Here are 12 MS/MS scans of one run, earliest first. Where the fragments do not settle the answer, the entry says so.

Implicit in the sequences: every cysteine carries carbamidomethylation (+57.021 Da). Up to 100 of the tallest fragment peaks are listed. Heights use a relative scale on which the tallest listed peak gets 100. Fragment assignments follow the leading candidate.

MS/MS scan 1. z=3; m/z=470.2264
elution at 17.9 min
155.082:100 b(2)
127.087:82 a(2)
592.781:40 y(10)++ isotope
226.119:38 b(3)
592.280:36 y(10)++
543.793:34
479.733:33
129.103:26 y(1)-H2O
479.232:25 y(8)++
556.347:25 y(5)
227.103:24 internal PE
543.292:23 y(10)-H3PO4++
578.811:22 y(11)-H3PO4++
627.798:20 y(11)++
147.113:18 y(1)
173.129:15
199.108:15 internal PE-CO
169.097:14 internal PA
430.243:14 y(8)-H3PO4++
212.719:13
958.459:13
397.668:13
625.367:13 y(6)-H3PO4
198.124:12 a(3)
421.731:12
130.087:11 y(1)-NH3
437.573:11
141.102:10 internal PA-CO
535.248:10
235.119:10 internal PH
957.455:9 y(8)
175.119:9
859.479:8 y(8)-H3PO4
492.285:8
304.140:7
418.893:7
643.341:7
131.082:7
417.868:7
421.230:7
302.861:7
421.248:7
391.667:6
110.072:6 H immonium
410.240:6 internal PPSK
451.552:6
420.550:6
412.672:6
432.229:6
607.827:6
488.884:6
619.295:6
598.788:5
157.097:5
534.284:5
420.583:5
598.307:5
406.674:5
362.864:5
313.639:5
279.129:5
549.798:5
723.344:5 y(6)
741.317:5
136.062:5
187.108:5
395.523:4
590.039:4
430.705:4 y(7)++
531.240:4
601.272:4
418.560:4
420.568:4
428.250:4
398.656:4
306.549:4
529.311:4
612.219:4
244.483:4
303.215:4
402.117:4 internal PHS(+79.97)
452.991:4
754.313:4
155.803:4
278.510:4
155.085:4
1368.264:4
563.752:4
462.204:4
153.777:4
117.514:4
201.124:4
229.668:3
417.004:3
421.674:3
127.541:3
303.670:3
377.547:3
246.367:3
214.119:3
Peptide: GPAPEPHS(+79.97)PPSKK (confidence 0.99)
Intensity explained: 57%; Species: Homo sapiens; Order taken from the database: G1-P2, P4-E5, P9-K12

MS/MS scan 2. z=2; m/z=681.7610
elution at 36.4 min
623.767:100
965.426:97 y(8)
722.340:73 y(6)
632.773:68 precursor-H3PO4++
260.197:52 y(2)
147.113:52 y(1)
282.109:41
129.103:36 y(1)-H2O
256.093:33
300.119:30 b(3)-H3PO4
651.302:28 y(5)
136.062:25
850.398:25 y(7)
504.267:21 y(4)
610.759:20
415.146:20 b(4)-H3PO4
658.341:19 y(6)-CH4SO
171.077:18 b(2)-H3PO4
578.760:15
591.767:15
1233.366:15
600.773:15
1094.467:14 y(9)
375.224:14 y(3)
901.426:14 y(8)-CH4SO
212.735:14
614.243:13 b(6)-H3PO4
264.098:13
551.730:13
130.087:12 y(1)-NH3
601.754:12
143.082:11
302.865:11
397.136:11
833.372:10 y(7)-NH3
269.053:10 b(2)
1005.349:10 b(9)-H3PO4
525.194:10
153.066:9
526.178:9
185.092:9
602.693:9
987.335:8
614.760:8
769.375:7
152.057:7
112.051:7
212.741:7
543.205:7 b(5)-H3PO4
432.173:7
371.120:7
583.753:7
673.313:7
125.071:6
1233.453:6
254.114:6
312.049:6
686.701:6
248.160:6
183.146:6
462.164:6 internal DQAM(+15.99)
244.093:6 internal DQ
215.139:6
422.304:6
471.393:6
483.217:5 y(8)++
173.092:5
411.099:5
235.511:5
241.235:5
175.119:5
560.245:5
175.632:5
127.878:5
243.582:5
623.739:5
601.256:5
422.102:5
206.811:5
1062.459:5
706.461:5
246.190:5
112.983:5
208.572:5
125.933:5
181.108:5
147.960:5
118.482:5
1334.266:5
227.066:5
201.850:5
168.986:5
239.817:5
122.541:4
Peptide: S(+79.97)TEDQAM(+15.99)EDIK (confidence 0.75); ST(+79.97)EDQAM(+15.99)EDIK (confidence 0.25)
The site of the modification is ambiguous.
Species: Bos taurus

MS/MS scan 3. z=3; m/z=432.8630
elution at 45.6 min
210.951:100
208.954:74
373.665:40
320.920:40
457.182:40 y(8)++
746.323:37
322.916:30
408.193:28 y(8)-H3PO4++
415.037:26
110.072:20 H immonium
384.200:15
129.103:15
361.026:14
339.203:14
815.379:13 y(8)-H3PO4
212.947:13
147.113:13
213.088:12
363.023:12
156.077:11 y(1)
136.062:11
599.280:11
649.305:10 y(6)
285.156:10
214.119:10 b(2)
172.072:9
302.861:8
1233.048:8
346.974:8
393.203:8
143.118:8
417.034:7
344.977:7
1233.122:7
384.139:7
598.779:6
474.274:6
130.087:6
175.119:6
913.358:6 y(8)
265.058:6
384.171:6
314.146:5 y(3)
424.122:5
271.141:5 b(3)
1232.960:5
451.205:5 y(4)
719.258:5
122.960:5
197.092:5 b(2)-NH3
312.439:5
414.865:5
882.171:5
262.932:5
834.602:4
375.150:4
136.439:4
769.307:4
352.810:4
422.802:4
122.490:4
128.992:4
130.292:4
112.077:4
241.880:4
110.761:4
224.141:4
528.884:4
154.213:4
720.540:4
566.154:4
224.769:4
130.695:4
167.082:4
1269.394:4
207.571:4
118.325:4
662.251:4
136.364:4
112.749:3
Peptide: VNGLPS(+79.97)PTHSAH (confidence 0.99)
Intensity explained: 18%; Species: Homo sapiens; Order taken from the database: V1-N2, P5-S6, P7-T8, S10-A11

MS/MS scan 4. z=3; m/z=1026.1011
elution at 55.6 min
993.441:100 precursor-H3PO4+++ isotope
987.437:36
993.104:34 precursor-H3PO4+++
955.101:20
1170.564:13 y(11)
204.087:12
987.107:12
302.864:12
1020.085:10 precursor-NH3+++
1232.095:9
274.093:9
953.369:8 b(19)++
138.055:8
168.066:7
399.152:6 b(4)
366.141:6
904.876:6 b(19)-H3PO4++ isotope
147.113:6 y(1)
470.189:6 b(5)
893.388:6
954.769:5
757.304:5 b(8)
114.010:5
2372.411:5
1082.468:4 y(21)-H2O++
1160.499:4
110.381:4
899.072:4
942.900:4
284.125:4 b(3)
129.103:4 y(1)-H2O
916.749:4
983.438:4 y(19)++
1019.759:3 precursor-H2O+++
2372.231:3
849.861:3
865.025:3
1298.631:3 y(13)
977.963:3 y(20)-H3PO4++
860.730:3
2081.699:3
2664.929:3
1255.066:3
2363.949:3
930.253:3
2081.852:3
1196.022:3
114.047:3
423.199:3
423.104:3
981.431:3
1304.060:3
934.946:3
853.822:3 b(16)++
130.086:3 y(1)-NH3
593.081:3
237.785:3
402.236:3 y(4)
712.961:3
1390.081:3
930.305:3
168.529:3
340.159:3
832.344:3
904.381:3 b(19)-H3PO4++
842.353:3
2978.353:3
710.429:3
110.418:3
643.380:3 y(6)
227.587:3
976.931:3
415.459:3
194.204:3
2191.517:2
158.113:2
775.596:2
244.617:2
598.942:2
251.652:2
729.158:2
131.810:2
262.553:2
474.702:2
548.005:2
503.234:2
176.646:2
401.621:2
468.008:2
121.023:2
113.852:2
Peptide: DPADASEAHESS(+79.97)SRGEAGAPGEEDIQGPTK via the M+1 peak (confidence 0.40); DPADASEAHESSS(+79.97)RGEAGAPGEEDIQGPTK via the M+1 peak (confidence 0.40); DPADASEAHES(+79.97)SSRGEAGAPGEEDIQGPTK via the M+1 peak (confidence 0.10)
The site of the modification is ambiguous.
Species: Homo sapiens

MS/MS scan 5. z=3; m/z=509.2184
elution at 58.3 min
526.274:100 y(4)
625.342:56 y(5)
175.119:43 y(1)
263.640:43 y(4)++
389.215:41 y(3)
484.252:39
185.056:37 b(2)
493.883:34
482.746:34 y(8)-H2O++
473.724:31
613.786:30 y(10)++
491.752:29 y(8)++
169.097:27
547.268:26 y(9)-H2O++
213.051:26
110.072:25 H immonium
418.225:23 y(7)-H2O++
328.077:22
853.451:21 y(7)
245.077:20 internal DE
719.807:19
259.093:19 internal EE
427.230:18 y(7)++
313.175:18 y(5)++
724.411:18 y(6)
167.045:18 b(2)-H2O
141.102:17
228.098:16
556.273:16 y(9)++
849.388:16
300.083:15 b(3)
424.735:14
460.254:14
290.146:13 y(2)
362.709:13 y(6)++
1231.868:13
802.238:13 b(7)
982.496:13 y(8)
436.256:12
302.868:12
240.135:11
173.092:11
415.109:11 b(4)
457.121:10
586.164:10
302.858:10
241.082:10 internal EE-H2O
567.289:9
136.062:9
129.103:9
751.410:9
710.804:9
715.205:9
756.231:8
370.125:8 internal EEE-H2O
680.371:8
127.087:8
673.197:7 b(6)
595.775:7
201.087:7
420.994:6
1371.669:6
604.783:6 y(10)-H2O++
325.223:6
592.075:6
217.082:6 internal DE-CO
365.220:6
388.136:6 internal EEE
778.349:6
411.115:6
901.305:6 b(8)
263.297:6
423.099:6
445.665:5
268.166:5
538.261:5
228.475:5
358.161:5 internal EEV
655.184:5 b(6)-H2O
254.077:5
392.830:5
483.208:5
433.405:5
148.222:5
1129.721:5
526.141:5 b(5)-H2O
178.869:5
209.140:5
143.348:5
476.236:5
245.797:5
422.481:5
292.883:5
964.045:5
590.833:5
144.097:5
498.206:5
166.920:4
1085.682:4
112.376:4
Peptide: DS(-18.01)DDEEEVVHVDR (confidence 0.80); D(-18.01)SDDEEEVVHVDR (confidence 0.05)
The site of the modification is ambiguous.
Species: Homo sapiens

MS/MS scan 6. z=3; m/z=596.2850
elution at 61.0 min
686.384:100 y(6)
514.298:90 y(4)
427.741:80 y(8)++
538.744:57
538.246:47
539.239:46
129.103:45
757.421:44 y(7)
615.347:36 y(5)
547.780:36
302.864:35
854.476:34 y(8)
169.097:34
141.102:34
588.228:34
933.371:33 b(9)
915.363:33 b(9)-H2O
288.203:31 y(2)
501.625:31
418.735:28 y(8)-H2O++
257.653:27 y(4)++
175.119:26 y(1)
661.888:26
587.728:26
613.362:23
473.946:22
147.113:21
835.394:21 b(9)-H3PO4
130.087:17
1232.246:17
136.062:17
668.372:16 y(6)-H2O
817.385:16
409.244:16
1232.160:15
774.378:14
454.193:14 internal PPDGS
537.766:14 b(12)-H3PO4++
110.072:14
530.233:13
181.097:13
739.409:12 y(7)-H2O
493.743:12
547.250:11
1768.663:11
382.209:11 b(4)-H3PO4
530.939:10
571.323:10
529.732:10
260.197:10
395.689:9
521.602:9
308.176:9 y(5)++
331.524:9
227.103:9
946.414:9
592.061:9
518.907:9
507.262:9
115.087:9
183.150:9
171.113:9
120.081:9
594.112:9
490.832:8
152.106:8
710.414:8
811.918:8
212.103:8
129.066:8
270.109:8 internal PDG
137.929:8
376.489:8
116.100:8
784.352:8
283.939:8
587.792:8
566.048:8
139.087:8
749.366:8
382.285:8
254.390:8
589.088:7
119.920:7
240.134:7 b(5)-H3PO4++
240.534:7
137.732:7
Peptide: KSPS(+79.97)PPDGSPAATPEIR (confidence 0.70); KS(+79.97)PSPPDGSPAATPEIR (confidence 0.25)
The site of the modification is ambiguous.
Species: Homo sapiens

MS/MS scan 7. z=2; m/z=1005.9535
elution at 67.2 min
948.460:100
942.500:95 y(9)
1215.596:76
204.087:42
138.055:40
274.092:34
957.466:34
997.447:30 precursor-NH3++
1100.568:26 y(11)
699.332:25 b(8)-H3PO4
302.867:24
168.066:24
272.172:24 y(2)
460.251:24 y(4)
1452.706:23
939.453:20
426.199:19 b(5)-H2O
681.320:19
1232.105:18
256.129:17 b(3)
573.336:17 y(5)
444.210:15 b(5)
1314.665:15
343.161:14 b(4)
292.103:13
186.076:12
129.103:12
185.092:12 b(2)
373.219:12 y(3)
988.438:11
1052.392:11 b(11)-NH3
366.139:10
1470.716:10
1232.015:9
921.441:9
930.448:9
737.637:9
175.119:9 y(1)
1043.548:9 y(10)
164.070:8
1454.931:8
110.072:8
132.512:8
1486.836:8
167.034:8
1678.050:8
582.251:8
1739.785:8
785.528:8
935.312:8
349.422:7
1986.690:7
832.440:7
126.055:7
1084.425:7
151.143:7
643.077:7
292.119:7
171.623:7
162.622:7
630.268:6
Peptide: SPASTSS(+79.97)VNGTPGSQLSTPR (confidence 0.70); SPASTS(+79.97)SVNGTPGSQLSTPR (confidence 0.20)
The site of the modification is ambiguous.
Species: Homo sapiens

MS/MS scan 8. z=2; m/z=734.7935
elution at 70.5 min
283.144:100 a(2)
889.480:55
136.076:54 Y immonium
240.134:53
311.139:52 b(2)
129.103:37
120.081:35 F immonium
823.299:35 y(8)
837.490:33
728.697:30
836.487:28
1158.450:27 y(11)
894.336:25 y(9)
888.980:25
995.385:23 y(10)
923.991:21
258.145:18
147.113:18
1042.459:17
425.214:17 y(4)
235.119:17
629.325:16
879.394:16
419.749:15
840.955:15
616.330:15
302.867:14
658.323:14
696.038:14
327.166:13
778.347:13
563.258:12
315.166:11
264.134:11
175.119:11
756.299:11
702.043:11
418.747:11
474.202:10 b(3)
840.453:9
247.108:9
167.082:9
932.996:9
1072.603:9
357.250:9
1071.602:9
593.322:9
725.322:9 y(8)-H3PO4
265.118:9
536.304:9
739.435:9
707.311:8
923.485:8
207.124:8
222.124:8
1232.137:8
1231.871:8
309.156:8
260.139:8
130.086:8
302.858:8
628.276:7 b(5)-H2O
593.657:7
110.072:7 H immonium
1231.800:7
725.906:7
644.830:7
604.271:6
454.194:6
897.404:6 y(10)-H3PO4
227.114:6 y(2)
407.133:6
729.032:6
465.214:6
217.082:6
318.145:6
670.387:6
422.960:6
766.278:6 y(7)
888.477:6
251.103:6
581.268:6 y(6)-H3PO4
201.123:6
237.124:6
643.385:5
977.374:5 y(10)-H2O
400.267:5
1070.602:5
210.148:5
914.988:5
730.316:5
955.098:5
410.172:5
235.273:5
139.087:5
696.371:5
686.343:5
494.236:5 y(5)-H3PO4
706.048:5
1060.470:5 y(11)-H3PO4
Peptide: FYYTAGSSS(+79.97)PTHA (confidence 0.90)
Intensity explained: 32%; Species: Homo sapiens; Order taken from the database: F1-Y2, S7-S9, P10-T11, H12-A13

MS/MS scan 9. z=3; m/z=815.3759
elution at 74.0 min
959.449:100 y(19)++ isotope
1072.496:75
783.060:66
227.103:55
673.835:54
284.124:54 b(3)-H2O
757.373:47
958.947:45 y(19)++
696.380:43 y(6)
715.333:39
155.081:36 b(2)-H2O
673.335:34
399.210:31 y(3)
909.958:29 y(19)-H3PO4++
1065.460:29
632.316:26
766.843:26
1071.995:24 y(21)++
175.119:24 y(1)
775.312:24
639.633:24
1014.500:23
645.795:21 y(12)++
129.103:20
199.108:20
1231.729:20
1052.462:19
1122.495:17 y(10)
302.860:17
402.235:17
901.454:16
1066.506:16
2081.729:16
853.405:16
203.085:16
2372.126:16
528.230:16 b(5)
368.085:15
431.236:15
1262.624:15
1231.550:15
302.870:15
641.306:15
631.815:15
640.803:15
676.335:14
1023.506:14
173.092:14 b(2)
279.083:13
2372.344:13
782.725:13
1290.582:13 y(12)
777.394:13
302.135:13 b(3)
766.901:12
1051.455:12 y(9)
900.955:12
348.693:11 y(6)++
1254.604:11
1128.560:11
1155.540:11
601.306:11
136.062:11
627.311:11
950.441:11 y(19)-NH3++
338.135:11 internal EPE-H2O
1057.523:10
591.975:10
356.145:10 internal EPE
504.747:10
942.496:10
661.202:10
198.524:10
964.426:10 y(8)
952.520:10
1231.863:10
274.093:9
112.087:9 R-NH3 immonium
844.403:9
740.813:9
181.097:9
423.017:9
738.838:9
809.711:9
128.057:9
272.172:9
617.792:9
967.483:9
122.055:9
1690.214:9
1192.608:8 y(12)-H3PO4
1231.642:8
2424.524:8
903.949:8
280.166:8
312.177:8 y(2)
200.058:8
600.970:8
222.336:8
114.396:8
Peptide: ATEPEPSGSIANPAASTS(+79.97)PSLSHR (confidence 0.75); ATEPEPSGSIANPAAST(+79.97)SPSLSHR (confidence 0.10)
The site of the modification is ambiguous.
Species: Homo sapiens

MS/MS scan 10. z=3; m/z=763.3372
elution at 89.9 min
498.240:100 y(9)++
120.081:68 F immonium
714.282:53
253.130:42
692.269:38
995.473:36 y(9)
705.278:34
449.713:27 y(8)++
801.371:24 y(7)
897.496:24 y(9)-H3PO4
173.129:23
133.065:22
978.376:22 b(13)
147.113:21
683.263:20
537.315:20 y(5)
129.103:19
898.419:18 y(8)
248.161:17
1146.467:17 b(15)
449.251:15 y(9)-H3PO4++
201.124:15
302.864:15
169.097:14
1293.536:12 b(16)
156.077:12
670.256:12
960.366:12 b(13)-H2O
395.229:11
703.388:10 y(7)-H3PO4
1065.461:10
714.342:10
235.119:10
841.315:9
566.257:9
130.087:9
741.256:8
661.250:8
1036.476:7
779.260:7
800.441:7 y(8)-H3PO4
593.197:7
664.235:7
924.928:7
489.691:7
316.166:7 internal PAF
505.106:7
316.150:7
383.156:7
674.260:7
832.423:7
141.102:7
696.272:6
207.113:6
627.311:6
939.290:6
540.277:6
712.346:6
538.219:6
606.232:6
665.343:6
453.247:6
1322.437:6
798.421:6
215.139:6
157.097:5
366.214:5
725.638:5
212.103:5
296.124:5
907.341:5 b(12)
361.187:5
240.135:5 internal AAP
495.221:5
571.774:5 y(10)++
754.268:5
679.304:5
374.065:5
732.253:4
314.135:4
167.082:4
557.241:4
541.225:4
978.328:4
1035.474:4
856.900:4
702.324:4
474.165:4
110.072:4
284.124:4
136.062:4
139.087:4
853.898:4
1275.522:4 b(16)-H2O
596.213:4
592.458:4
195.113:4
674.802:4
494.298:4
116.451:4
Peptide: SGDSSGSGSGGAAPAFPPPS(+79.97)PPAPR (confidence 0.90)
Intensity explained: 37%; Species: Homo sapiens; Order taken from the database: S1-A12, P14-A15, P19-S20, P21-R25

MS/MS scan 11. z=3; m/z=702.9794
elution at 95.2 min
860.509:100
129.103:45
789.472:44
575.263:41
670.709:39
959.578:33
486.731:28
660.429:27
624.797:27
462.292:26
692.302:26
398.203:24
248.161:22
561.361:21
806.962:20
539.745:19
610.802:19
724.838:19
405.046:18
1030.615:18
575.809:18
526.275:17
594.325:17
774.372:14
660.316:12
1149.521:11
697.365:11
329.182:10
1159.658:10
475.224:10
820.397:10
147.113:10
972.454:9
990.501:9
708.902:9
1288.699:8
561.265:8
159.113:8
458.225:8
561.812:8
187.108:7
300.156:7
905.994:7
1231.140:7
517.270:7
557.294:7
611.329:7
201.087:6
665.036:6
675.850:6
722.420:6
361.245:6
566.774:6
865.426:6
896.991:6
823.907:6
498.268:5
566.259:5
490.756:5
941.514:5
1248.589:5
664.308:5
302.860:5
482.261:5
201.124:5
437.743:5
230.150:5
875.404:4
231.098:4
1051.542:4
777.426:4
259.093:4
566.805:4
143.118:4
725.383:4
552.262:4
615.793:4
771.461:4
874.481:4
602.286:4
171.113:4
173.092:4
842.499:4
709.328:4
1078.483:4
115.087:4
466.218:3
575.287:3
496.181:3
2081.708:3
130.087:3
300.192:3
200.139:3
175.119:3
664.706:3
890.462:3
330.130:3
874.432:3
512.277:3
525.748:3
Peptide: none found

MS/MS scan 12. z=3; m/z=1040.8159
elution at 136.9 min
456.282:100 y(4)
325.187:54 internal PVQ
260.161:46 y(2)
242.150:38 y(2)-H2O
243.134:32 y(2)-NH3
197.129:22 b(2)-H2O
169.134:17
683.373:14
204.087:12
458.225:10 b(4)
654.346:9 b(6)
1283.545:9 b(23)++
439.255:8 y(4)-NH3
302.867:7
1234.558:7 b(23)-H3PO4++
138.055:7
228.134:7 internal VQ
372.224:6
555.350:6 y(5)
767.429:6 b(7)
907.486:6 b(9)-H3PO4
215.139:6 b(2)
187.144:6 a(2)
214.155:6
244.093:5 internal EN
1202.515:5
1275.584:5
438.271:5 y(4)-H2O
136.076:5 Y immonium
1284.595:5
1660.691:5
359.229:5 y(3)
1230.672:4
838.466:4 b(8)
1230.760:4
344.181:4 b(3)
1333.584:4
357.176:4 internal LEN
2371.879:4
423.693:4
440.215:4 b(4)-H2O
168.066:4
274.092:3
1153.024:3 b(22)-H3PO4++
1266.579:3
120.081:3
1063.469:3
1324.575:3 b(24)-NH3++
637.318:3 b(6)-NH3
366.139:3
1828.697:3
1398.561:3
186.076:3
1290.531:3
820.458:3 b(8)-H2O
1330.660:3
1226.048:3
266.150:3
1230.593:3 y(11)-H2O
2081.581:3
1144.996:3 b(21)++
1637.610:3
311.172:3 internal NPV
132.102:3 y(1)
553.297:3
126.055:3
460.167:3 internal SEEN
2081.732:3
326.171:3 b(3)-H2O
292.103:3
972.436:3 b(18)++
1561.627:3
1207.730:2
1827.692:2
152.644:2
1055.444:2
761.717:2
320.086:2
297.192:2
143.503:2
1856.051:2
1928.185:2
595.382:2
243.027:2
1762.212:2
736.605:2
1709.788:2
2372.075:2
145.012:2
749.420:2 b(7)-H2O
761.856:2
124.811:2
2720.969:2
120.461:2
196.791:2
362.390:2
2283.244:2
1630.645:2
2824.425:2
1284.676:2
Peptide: TLENPVLAS(+79.97)PPKEDEDGASEENYVPVQL (confidence 0.90); TLENPVLASPPKEDEDGAS(+79.97)EENYVPVQL (confidence 0.05)
The site of the modification is ambiguous.
Intensity explained: 66%; Species: Homo sapiens; Order taken from the database: T1-L2, P5-V6, S9-A18, S19-E21, N22-Y23

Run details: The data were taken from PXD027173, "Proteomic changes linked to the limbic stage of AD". The biological material was derived from Homo sapiens. Sample details: material: brain tissue, entorhinal cortex; clinical group: Alzheimer's disease (Braak stage III-IV); extract: Fe(III)-IMAC phosphopeptide enrichment. Protease used: trypsin. Fragment spectra were generated by HCD and measured on Q Exactive HF.